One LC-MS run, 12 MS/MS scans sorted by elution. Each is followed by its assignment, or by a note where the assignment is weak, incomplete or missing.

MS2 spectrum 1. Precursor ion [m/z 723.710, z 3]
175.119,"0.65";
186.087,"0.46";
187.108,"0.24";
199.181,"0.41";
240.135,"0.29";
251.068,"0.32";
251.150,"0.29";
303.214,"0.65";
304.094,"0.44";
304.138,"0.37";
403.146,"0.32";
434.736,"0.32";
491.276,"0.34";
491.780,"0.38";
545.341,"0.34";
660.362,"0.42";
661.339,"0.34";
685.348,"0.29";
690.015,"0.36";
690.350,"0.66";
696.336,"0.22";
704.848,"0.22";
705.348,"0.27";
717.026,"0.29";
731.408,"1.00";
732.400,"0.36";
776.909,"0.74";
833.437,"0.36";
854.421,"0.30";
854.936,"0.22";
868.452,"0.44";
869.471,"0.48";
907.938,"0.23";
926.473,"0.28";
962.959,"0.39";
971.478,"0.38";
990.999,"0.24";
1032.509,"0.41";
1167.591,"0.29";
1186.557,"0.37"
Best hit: VSEDAIKQEADLHADIEKR via the M+2 peak
Certainty: high, 99%
Next best: -
Mods: none; Theoretical neutral mass: 2166.0917 Da; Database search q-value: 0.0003; Residues whose order the peaks leave open: D4-A5, K7-E9, A10-D11, I16-E17
Peak assignments:
175.119,"0.65" (y1);
186.087,"0.46" (?);
187.108,"0.24" (b2);
199.181,"0.41" (?);
240.135,"0.29" (?);
251.068,"0.32" (?);
251.150,"0.29" (int(LH));
303.214,"0.65" (y2);
304.094,"0.44" (?);
304.138,"0.37" (?);
403.146,"0.32" (int(SEDA));
434.736,"0.32" (y7^2);
491.276,"0.34" (y8^2);
491.780,"0.38" (y8^2 iso1);
545.341,"0.34" (y4);
660.362,"0.42" (y5);
661.339,"0.34" (?);
685.348,"0.29" (?);
690.015,"0.36" (y18^3);
690.350,"0.66" (y18^3 iso1);
696.336,"0.22" (?);
704.848,"0.22" (?);
705.348,"0.27" (?);
717.026,"0.29" (parent-H2O^3);
731.408,"1.00" (y6);
732.400,"0.36" (?);
776.909,"0.74" (y13^2);
833.437,"0.36" (y14^2);
854.421,"0.30" (b8-NH3);
854.936,"0.22" (?);
868.452,"0.44" (y7);
869.471,"0.48" (?);
907.938,"0.23" (?);
926.473,"0.28" (y16^2);
962.959,"0.39" (?);
971.478,"0.38" (?);
990.999,"0.24" (y17^2);
1032.509,"0.41" (?);
1167.591,"0.29" (y10);
1186.557,"0.37" (b11)

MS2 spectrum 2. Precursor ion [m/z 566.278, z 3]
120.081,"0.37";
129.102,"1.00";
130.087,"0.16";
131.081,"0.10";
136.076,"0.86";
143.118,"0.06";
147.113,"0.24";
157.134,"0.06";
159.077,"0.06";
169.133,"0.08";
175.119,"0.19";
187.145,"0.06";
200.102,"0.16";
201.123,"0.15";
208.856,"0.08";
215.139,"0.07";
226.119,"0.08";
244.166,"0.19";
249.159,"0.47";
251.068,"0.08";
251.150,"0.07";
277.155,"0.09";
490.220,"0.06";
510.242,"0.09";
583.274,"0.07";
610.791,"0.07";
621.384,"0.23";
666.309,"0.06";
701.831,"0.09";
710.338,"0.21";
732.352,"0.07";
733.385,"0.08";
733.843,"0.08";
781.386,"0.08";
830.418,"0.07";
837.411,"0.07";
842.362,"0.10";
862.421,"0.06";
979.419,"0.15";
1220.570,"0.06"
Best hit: YIAQLQHC(cam)VGSYEK via the M+1 peak
Certainty: fairly high, 90%
Next best: -
Mods: carbamidomethylation on C8; Theoretical neutral mass: 1694.8086 Da; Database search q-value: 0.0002; Residues whose order the peaks leave open: Y1-I2, A3-Q4, L5-Q6, C8-V9, G10-E13
Peak assignments:
120.081,"0.37" (?);
129.102,"1.00" (y1-H2O);
130.087,"0.16" (y1-NH3);
131.081,"0.10" (?);
136.076,"0.86" (Y immonium);
143.118,"0.06" (?);
147.113,"0.24" (y1);
157.134,"0.06" (?);
159.077,"0.06" (?);
169.133,"0.08" (?);
175.119,"0.19" (?);
187.145,"0.06" (?);
200.102,"0.16" (int(AQ));
201.123,"0.15" (?);
208.856,"0.08" (?);
215.139,"0.07" (?);
226.119,"0.08" (?);
244.166,"0.19" (?);
249.159,"0.47" (a2);
251.068,"0.08" (?);
251.150,"0.07" (?);
277.155,"0.09" (b2);
490.220,"0.06" (y8^2);
510.242,"0.09" (?);
583.274,"0.07" (y5);
610.791,"0.07" (y10^2);
621.384,"0.23" (?);
666.309,"0.06" (y11-NH3^2);
701.831,"0.09" (b12-H2O^2);
710.338,"0.21" (y12^2);
732.352,"0.07" (?);
733.385,"0.08" (?);
733.843,"0.08" (?);
781.386,"0.08" (?);
830.418,"0.07" (?);
837.411,"0.07" (?);
842.362,"0.10" (y7);
862.421,"0.06" (?);
979.419,"0.15" (y8);
1220.570,"0.06" (y10)

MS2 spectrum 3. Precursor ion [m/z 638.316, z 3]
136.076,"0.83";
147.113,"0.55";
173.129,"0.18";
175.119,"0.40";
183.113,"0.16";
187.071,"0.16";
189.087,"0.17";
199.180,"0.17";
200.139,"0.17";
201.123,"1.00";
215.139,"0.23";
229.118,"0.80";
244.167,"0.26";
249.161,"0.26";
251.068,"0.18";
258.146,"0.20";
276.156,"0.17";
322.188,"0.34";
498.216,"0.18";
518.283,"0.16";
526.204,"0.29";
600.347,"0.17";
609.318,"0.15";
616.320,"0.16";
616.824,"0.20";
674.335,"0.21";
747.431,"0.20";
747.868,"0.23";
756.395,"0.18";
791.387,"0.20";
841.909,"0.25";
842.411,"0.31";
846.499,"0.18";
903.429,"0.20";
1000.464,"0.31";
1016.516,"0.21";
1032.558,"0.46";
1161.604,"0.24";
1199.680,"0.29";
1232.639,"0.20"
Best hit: VETSFDAEGEVTKIEEK via the M+2 peak
Certainty: high, 99%
Next best: -
Mods: none; Theoretical neutral mass: 1909.9157 Da; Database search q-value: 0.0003; Residues whose order the peaks leave open: V1-E2, G9-E10, T12-K13, I14-E15
Peak assignments:
136.076,"0.83" (?);
147.113,"0.55" (y1);
173.129,"0.18" (?);
175.119,"0.40" (?);
183.113,"0.16" (?);
187.071,"0.16" (int(DA));
189.087,"0.17" (int(TS));
199.180,"0.17" (?);
200.139,"0.17" (?);
201.123,"1.00" (a2);
215.139,"0.23" (?);
229.118,"0.80" (b2);
244.167,"0.26" (?);
249.161,"0.26" (?);
251.068,"0.18" (?);
258.146,"0.20" (y2-H2O);
276.156,"0.17" (y2);
322.188,"0.34" (?);
498.216,"0.18" (?);
518.283,"0.16" (y4);
526.204,"0.29" (?);
600.347,"0.17" (?);
609.318,"0.15" (?);
616.320,"0.16" (?);
616.824,"0.20" (y11^2);
674.335,"0.21" (y12^2);
747.431,"0.20" (y6);
747.868,"0.23" (y13^2);
756.395,"0.18" (?);
791.387,"0.20" (y14^2);
841.909,"0.25" (y15^2);
842.411,"0.31" (y15^2 iso1);
846.499,"0.18" (y7);
903.429,"0.20" (?);
1000.464,"0.31" (?);
1016.516,"0.21" (?);
1032.558,"0.46" (y9);
1161.604,"0.24" (y10);
1199.680,"0.29" (?);
1232.639,"0.20" (y11)

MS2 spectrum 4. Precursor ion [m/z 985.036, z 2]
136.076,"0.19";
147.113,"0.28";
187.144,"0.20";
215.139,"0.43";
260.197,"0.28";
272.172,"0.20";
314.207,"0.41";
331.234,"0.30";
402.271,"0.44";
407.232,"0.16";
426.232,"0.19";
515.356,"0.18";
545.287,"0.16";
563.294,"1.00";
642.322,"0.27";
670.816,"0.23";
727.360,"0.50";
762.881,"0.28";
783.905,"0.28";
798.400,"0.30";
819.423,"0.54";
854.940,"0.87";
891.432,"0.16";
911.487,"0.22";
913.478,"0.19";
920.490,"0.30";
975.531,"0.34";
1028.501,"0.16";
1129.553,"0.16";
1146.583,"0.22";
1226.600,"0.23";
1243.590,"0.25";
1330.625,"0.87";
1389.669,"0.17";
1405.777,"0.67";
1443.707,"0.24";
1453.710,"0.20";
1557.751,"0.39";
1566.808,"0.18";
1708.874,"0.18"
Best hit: KPAEHPKYEEMIIAAIK via the M+1 peak
Certainty: high, 99%
Next best: -
Mods: none; Theoretical neutral mass: 1967.0550 Da; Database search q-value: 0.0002; Residues whose order the peaks leave open: P2-E4, P6-M11
Peak assignments:
136.076,"0.19" (Y immonium);
147.113,"0.28" (y1);
187.144,"0.20" (?);
215.139,"0.43" (?);
260.197,"0.28" (y2);
272.172,"0.20" (?);
314.207,"0.41" (y3-NH3);
331.234,"0.30" (y3);
402.271,"0.44" (y4);
407.232,"0.16" (?);
426.232,"0.19" (b4);
515.356,"0.18" (y5);
545.287,"0.16" (b5-H2O);
563.294,"1.00" (b5);
642.322,"0.27" (?);
670.816,"0.23" (b11^2);
727.360,"0.50" (b12^2);
762.881,"0.28" (?);
783.905,"0.28" (b13^2);
798.400,"0.30" (?);
819.423,"0.54" (b14^2);
854.940,"0.87" (b15^2);
891.432,"0.16" (?);
911.487,"0.22" (b16^2);
913.478,"0.19" (?);
920.490,"0.30" (y16^2);
975.531,"0.34" (parent-H2O^2);
1028.501,"0.16" (?);
1129.553,"0.16" (?);
1146.583,"0.22" (?);
1226.600,"0.23" (?);
1243.590,"0.25" (?);
1330.625,"0.87" (?);
1389.669,"0.17" (?);
1405.777,"0.67" (y12);
1443.707,"0.24" (?);
1453.710,"0.20" (b12);
1557.751,"0.39" (?);
1566.808,"0.18" (b13);
1708.874,"0.18" (b15)

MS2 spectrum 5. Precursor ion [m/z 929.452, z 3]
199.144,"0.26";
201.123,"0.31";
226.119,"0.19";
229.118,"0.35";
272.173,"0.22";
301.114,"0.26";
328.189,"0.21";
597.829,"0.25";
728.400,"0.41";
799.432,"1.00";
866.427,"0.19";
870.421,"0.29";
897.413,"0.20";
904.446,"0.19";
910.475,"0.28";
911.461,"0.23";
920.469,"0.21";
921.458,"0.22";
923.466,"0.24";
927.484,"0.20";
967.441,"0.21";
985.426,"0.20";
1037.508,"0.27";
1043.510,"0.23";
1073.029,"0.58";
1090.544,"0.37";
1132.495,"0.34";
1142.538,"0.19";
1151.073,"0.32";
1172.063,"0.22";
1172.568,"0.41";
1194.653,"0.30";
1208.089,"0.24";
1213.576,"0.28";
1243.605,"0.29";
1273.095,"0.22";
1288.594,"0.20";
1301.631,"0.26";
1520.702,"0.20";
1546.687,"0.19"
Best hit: VEVGQDLDASQAYASGPGLQPEGIQAGK via the M+1 peak
Certainty: fairly high, 85%
Next best: -
Mods: none; Theoretical neutral mass: 2784.3566 Da; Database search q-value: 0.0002; Residues whose order the peaks leave open: V1-E2, G4-Q11, Y13-G16, P17-L19, P21-K28
Peak assignments:
199.144,"0.26" (?);
201.123,"0.31" (a2);
226.119,"0.19" (?);
229.118,"0.35" (b2);
272.173,"0.22" (?);
301.114,"0.26" (int(GQD));
328.189,"0.21" (b3);
597.829,"0.25" (y12^2);
728.400,"0.41" (?);
799.432,"1.00" (y8);
866.427,"0.19" (?);
870.421,"0.29" (?);
897.413,"0.20" (?);
904.446,"0.19" (?);
910.475,"0.28" (y9-NH3);
911.461,"0.23" (?);
920.469,"0.21" (?);
921.458,"0.22" (y19-NH3^2);
923.466,"0.24" (?);
927.484,"0.20" (y9);
967.441,"0.21" (?);
985.426,"0.20" (?);
1037.508,"0.27" (?);
1043.510,"0.23" (?);
1073.029,"0.58" (?);
1090.544,"0.37" (?);
1132.495,"0.34" (?);
1142.538,"0.19" (b11);
1151.073,"0.32" (?);
1172.063,"0.22" (?);
1172.568,"0.41" (?);
1194.653,"0.30" (y12);
1208.089,"0.24" (?);
1213.576,"0.28" (b12);
1243.605,"0.29" (?);
1273.095,"0.22" (?);
1288.594,"0.20" (?);
1301.631,"0.26" (?);
1520.702,"0.20" (?);
1546.687,"0.19" (?)

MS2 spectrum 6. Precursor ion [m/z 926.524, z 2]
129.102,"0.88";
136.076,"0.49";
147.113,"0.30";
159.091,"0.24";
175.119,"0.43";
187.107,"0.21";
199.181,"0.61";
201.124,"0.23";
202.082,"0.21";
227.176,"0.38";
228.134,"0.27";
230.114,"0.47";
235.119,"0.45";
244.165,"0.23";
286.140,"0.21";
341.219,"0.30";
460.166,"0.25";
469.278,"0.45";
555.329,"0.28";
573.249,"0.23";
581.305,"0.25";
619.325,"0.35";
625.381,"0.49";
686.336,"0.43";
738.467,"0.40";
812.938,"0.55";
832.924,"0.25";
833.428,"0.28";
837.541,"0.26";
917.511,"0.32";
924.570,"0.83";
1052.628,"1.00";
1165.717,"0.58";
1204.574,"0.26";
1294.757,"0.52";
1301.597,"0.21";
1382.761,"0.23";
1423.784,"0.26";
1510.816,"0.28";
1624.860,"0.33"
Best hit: LINSEEIQSVIRPAGPK via the M+1 peak
Certainty: high, 99%
Next best: -
Mods: none; Theoretical neutral mass: 1850.0262 Da; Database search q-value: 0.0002; Residues whose order the peaks leave open: P13-G15
Peak assignments:
129.102,"0.88" (y1-H2O);
136.076,"0.49" (?);
147.113,"0.30" (y1);
159.091,"0.24" (?);
175.119,"0.43" (?);
187.107,"0.21" (int(SV));
199.181,"0.61" (a2);
201.124,"0.23" (?);
202.082,"0.21" (int(NS));
227.176,"0.38" (b2);
228.134,"0.27" (int(IN));
230.114,"0.47" (?);
235.119,"0.45" (?);
244.165,"0.23" (y2);
286.140,"0.21" (?);
341.219,"0.30" (b3);
460.166,"0.25" (int(NSEE));
469.278,"0.45" (y5);
555.329,"0.28" (?);
573.249,"0.23" (?);
581.305,"0.25" (?);
619.325,"0.35" (?);
625.381,"0.49" (y6);
686.336,"0.43" (b6);
738.467,"0.40" (y7);
812.938,"0.55" (y15^2);
832.924,"0.25" (?);
833.428,"0.28" (?);
837.541,"0.26" (y8);
917.511,"0.32" (parent-NH3^2);
924.570,"0.83" (y9);
1052.628,"1.00" (y10);
1165.717,"0.58" (y11);
1204.574,"0.26" (?);
1294.757,"0.52" (y12);
1301.597,"0.21" (?);
1382.761,"0.23" (b12);
1423.784,"0.26" (y13);
1510.816,"0.28" (y14);
1624.860,"0.33" (y15)

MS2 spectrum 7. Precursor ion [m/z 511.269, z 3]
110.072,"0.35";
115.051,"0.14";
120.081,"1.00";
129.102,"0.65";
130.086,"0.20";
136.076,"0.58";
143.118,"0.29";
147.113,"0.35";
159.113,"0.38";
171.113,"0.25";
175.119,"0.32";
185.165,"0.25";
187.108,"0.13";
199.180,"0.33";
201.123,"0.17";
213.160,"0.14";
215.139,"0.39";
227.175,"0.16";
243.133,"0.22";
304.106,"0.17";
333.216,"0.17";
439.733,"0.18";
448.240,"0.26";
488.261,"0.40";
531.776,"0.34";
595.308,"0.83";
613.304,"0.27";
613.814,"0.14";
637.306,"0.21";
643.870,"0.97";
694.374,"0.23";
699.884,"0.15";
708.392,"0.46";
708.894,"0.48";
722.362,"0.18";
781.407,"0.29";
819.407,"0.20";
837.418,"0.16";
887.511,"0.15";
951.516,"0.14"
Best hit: GGQSHLGLSVFDSVK via the M+1 peak
Certainty: high, 99%
Next best: -
Mods: none; Theoretical neutral mass: 1529.7838 Da; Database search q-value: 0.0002; Residues whose order the peaks leave open: Q3-L6, S13-V14
Peak assignments:
110.072,"0.35" (H immonium);
115.051,"0.14" (b2);
120.081,"1.00" (F immonium);
129.102,"0.65" (y1-H2O);
130.086,"0.20" (y1-NH3);
136.076,"0.58" (?);
143.118,"0.29" (?);
147.113,"0.35" (y1);
159.113,"0.38" (?);
171.113,"0.25" (?);
175.119,"0.32" (?);
185.165,"0.25" (?);
187.108,"0.13" (?);
199.180,"0.33" (?);
201.123,"0.17" (?);
213.160,"0.14" (?);
215.139,"0.39" (?);
227.175,"0.16" (?);
243.133,"0.22" (?);
304.106,"0.17" (?);
333.216,"0.17" (y3);
439.733,"0.18" (?);
448.240,"0.26" (y4);
488.261,"0.40" (?);
531.776,"0.34" (?);
595.308,"0.83" (y5);
613.304,"0.27" (?);
613.814,"0.14" (?);
637.306,"0.21" (b7);
643.870,"0.97" (?);
694.374,"0.23" (y6);
699.884,"0.15" (?);
708.392,"0.46" (?);
708.894,"0.48" (?);
722.362,"0.18" (?);
781.407,"0.29" (y7);
819.407,"0.20" (b9-H2O);
837.418,"0.16" (b9);
887.511,"0.15" (?);
951.516,"0.14" (y9)

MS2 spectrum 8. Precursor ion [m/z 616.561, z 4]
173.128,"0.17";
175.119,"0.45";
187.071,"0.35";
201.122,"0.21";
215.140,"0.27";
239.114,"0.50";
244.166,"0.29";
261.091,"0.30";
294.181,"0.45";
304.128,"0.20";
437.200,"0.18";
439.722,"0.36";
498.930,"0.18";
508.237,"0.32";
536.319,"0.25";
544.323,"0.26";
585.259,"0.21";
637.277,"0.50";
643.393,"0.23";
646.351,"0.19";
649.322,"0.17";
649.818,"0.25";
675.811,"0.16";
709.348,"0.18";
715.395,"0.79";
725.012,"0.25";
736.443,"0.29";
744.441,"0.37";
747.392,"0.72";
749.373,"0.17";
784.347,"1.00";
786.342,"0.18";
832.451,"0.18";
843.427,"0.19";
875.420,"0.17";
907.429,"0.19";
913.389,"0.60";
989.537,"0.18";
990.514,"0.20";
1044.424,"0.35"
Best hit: THVDC(cam)DKLPEM(ox)DLSLFITRR via the M+1 peak
Certainty: low, 55%
Next best: -
Peak assignments:
173.128,"0.17" (?);
175.119,"0.45" (y1);
187.071,"0.35" (?);
201.122,"0.21" (?);
215.140,"0.27" (?);
239.114,"0.50" (b2);
244.166,"0.29" (?);
261.091,"0.30" (?);
294.181,"0.45" (?);
304.128,"0.20" (?);
437.200,"0.18" (?);
439.722,"0.36" (?);
498.930,"0.18" (?);
508.237,"0.32" (?);
536.319,"0.25" (?);
544.323,"0.26" (?);
585.259,"0.21" (?);
637.277,"0.50" (?);
643.393,"0.23" (?);
646.351,"0.19" (?);
649.322,"0.17" (?);
649.818,"0.25" (?);
675.811,"0.16" (?);
709.348,"0.18" (?);
715.395,"0.79" (y12-CH4SO^2);
725.012,"0.25" (?);
736.443,"0.29" (?);
744.441,"0.37" (?);
747.392,"0.72" (y12^2);
749.373,"0.17" (?);
784.347,"1.00" (?);
786.342,"0.18" (?);
832.451,"0.18" (?);
843.427,"0.19" (?);
875.420,"0.17" (?);
907.429,"0.19" (?);
913.389,"0.60" (?);
989.537,"0.18" (?);
990.514,"0.20" (?);
1044.424,"0.35" (?)

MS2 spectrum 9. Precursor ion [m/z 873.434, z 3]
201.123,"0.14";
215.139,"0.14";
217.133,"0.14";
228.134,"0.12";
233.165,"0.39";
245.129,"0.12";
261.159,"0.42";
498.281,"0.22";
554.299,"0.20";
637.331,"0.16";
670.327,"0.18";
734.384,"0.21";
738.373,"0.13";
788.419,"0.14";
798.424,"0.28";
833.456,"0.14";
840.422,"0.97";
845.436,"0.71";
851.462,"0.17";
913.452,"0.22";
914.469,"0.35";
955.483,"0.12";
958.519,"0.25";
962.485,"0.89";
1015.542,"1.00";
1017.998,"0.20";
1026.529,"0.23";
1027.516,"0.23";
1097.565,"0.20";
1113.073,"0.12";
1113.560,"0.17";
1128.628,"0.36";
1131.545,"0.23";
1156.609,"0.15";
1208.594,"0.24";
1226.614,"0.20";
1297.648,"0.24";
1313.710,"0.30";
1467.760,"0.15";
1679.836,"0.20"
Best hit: LFMTAEPFPDGLAEAIDKGDVHSR via the M+2 peak
Certainty: high, 99%
Next best: -
Mods: none; Theoretical neutral mass: 2615.2690 Da; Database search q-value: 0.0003; Residues whose order the peaks leave open: L1-F2, M3-E6, P7-F8, P9-D10, G11-L12, G19-D20, V21-R24
Peak assignments:
201.123,"0.14" (?);
215.139,"0.14" (?);
217.133,"0.14" (?);
228.134,"0.12" (?);
233.165,"0.39" (a2);
245.129,"0.12" (y2-NH3);
261.159,"0.42" (b2);
498.281,"0.22" (y4);
554.299,"0.20" (?);
637.331,"0.16" (?);
670.327,"0.18" (y6);
734.384,"0.21" (y14^2);
738.373,"0.13" (?);
788.419,"0.14" (?);
798.424,"0.28" (y7);
833.456,"0.14" (?);
840.422,"0.97" (y16^2);
845.436,"0.71" (?);
851.462,"0.17" (?);
913.452,"0.22" (y8);
914.469,"0.35" (?);
955.483,"0.12" (?);
958.519,"0.25" (?);
962.485,"0.89" (y18^2);
1015.542,"1.00" (?);
1017.998,"0.20" (y19-H2O^2);
1026.529,"0.23" (y9);
1027.516,"0.23" (?);
1097.565,"0.20" (y10);
1113.073,"0.12" (?);
1113.560,"0.17" (?);
1128.628,"0.36" (?);
1131.545,"0.23" (?);
1156.609,"0.15" (?);
1208.594,"0.24" (y11-H2O);
1226.614,"0.20" (y11);
1297.648,"0.24" (y12);
1313.710,"0.30" (?);
1467.760,"0.15" (y14);
1679.836,"0.20" (y16)

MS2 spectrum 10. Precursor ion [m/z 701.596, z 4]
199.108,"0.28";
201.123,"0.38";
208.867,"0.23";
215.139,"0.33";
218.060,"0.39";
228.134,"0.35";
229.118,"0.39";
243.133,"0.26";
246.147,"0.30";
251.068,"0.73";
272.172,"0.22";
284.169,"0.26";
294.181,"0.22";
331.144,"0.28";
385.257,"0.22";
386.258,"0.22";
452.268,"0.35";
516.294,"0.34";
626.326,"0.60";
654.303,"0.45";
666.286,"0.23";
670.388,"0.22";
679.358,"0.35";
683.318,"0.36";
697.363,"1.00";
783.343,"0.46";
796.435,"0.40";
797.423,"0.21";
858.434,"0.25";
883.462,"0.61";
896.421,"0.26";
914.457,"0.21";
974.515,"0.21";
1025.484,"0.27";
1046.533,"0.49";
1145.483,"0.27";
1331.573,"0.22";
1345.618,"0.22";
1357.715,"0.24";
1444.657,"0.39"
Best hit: VSMDLM(ox)HVTDWLPTLYSVAGGDIHK via the M+2 peak
Certainty: low, 45%
Next best: VSM(ox)DLMHVTDWLPTLYSVAGGDIHK via the M+2 peak (low, 40%)
Positional isomers that this scan does not fully resolve.
Peak assignments under the best match:
199.108,"0.28" (?);
201.123,"0.38" (?);
208.867,"0.23" (?);
215.139,"0.33" (?);
218.060,"0.39" (?);
228.134,"0.35" (int(VAG));
229.118,"0.39" (?);
243.133,"0.26" (?);
246.147,"0.30" (?);
251.068,"0.73" (?);
272.172,"0.22" (?);
284.169,"0.26" (y2);
294.181,"0.22" (?);
331.144,"0.28" (?);
385.257,"0.22" (?);
386.258,"0.22" (?);
452.268,"0.35" (?);
516.294,"0.34" (?);
626.326,"0.60" (y6);
654.303,"0.45" (?);
666.286,"0.23" (b11^2);
670.388,"0.22" (?);
679.358,"0.35" (y13^2);
683.318,"0.36" (?);
697.363,"1.00" (y7);
783.343,"0.46" (?);
796.435,"0.40" (y8);
797.423,"0.21" (?);
858.434,"0.25" (?);
883.462,"0.61" (y9);
896.421,"0.26" (?);
914.457,"0.21" (?);
974.515,"0.21" (?);
1025.484,"0.27" (?);
1046.533,"0.49" (y10);
1145.483,"0.27" (b10);
1331.573,"0.22" (b11);
1345.618,"0.22" (?);
1357.715,"0.24" (y13);
1444.657,"0.39" (b12)

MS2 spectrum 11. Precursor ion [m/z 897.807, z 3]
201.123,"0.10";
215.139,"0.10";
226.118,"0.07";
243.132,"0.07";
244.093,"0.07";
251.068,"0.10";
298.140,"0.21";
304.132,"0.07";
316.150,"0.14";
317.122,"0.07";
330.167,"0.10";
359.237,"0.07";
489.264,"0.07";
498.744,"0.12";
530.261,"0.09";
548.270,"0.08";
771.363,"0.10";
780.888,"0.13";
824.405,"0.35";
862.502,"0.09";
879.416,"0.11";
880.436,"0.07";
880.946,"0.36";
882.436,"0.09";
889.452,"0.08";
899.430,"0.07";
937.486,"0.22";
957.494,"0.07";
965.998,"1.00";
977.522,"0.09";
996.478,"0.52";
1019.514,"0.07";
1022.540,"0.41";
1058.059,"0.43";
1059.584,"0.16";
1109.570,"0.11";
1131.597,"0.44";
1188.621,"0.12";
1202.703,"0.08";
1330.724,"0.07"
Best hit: VSEIFALGILSPEELDDRAFEALR via the M+1 peak
Certainty: high, 99%
Next best: -
Mods: none; Theoretical neutral mass: 2689.3963 Da; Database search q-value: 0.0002; Residues whose order the peaks leave open: V1-E3, P12-D16, D17-E21, A22-R24
Peak assignments:
201.123,"0.10" (int(LS));
215.139,"0.10" (?);
226.118,"0.07" (?);
243.132,"0.07" (?);
244.093,"0.07" (?);
251.068,"0.10" (?);
298.140,"0.21" (b3-H2O);
304.132,"0.07" (?);
316.150,"0.14" (b3);
317.122,"0.07" (?);
330.167,"0.10" (int(SEI));
359.237,"0.07" (y3);
489.264,"0.07" (y8^2);
498.744,"0.12" (?);
530.261,"0.09" (?);
548.270,"0.08" (?);
771.363,"0.10" (?);
780.888,"0.13" (y13^2);
824.405,"0.35" (y14^2);
862.502,"0.09" (?);
879.416,"0.11" (?);
880.436,"0.07" (?);
880.946,"0.36" (y15^2);
882.436,"0.09" (?);
889.452,"0.08" (?);
899.430,"0.07" (?);
937.486,"0.22" (y16^2);
957.494,"0.07" (y17-NH3^2);
965.998,"1.00" (y17^2);
977.522,"0.09" (y8);
996.478,"0.52" (?);
1019.514,"0.07" (?);
1022.540,"0.41" (y18^2);
1058.059,"0.43" (y19^2);
1059.584,"0.16" (?);
1109.570,"0.11" (?);
1131.597,"0.44" (y20^2);
1188.621,"0.12" (?);
1202.703,"0.08" (?);
1330.724,"0.07" (?)

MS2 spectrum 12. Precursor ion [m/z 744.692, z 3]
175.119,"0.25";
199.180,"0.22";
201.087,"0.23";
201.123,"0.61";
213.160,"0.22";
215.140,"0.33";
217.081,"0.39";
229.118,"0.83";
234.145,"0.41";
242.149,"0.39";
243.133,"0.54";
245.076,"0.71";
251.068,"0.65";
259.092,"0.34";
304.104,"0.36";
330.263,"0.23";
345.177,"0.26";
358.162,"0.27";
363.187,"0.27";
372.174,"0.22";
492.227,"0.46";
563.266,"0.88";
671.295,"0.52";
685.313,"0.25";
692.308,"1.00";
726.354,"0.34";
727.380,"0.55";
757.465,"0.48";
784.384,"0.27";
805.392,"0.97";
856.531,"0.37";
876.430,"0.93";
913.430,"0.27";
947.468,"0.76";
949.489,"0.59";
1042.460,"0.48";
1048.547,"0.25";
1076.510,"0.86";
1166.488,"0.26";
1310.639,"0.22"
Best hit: DELQNALEEIEAALEAEESK via the M+1 peak
Certainty: high, 99%
Next best: -
Mods: none; Theoretical neutral mass: 2230.0489 Da; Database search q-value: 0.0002; Residues whose order the peaks leave open: D1-E2, Q4-A6, S19-K20
Peak assignments:
175.119,"0.25" (?);
199.180,"0.22" (?);
201.087,"0.23" (int(EA));
201.123,"0.61" (?);
213.160,"0.22" (?);
215.140,"0.33" (int(EL-CO));
217.081,"0.39" (a2);
229.118,"0.83" (?);
234.145,"0.41" (y2);
242.149,"0.39" (int(LQ));
243.133,"0.54" (int(EL));
245.076,"0.71" (b2);
251.068,"0.65" (?);
259.092,"0.34" (int(EE));
304.104,"0.36" (?);
330.263,"0.23" (?);
345.177,"0.26" (y3-H2O);
358.162,"0.27" (b3);
363.187,"0.27" (y3);
372.174,"0.22" (int(LEE));
492.227,"0.46" (y4);
563.266,"0.88" (y5);
671.295,"0.52" (b6);
685.313,"0.25" (?);
692.308,"1.00" (y6);
726.354,"0.34" (?);
727.380,"0.55" (?);
757.465,"0.48" (?);
784.384,"0.27" (b7);
805.392,"0.97" (y7);
856.531,"0.37" (?);
876.430,"0.93" (y8);
913.430,"0.27" (b8);
947.468,"0.76" (y9);
949.489,"0.59" (?);
1042.460,"0.48" (b9);
1048.547,"0.25" (?);
1076.510,"0.86" (y10);
1166.488,"0.26" (?);
1310.639,"0.22" (?)

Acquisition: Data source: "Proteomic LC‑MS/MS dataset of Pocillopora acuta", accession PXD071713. The sample analysed here came from Pocillopora acuta. Pools of 10 larvae extracted with TFA and neutralised with Tris, reduced (TCEP), alkylated (chloroacetamide), trypsin-digested and C18-desalted. NanoLC on CSH C18 with a 45 min gradient, Q Exactive HF, positive ESI, Top20 DDA. Sample conditions: material: whole larvae (pool of 10); time: planula larva. Digested with trypsin. Note that the data were acquired on Q Exactive HF with HCD fragmentation.